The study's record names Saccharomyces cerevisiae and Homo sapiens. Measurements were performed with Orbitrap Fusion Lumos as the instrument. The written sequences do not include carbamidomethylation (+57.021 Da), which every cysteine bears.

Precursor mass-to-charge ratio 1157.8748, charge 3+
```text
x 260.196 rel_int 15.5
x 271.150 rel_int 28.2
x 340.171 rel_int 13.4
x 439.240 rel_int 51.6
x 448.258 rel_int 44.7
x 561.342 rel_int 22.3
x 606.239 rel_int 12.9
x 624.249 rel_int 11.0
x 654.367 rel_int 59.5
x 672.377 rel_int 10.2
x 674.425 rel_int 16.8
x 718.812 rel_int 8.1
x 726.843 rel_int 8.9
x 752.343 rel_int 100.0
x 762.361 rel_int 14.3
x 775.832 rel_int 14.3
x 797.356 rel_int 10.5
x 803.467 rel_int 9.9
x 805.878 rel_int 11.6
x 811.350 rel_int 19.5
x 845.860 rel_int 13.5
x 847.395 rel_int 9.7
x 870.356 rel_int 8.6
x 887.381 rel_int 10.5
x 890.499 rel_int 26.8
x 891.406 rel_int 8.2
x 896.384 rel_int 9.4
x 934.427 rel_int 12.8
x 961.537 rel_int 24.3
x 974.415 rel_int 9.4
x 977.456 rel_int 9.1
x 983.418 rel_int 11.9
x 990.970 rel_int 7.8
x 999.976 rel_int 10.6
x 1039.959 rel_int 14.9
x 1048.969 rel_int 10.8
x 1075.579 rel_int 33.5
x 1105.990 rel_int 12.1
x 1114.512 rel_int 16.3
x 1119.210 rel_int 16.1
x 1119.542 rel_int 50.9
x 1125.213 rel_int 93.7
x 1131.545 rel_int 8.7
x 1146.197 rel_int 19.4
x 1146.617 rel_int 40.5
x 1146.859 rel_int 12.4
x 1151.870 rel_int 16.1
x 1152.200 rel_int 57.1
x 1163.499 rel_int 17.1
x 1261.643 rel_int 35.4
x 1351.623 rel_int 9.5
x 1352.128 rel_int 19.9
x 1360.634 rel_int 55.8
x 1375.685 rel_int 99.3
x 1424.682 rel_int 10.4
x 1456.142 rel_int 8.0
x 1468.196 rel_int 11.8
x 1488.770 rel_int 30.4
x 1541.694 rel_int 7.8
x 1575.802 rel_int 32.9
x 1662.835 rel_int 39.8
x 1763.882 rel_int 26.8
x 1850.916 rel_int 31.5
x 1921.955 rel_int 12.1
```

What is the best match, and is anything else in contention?
* RNS(+79.97)VSKPQNSEENASTSSINDANASELLGMLK | 99%

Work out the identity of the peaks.
752.343 b6
1375.685 y13
1125.213 precursor-H3PO4+++
654.367 b6-H3PO4
1152.200 precursor-NH3+++
1360.634 y26++
439.240 b4-H3PO4
448.258 y4
1146.617 y11
1662.835 y16
1261.643 y12
1075.579 y10
1575.802 y15
1850.916 y18
1488.770 y14
271.150 b2
1763.882 y17
890.499 y8
961.537 y9
561.342 y5
1352.128 y26-NH3++
811.350 b14++
1163.499 b21++
674.425 y6
1114.512 b21-H3PO4++
1151.870 precursor-H2O+++
260.196 y2
1039.959 b19-H2O++
762.361 b14-H3PO4++
775.832 b13++
845.860 b15-H2O++
340.171 b3-H3PO4
606.239 b5-H2O
1921.955 y19
1105.990 b20++
983.418 b18-H2O++
1468.196 y28++
805.878 b15-H3PO4++
624.249 b5
1048.969 b19++
999.976 b19-H3PO4++
1424.682 y27++
803.467 y7
1351.623 y26-H2O++
896.384 b16-H2O++
977.456 b8
726.843 b13-H3PO4++
718.812 b12++
1456.142 b27++

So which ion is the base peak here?
The peak at m/z 752.343 is assigned to b6, which represents the first 6 residues (RNSVSK), charge 1+.

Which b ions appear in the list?
b2, b5, b6, b8, b12, b13, b14, b19, b20, b21 and b27.

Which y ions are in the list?
y2, y4, y5, y6, y7, y8, y9, y10, y11, y12, y13, y14, y15, y16, y17, y18, y19, y26, y27 and y28.

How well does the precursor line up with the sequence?
Taking 1157.8734 as the calculated m/z, the error equals +1.2 ppm.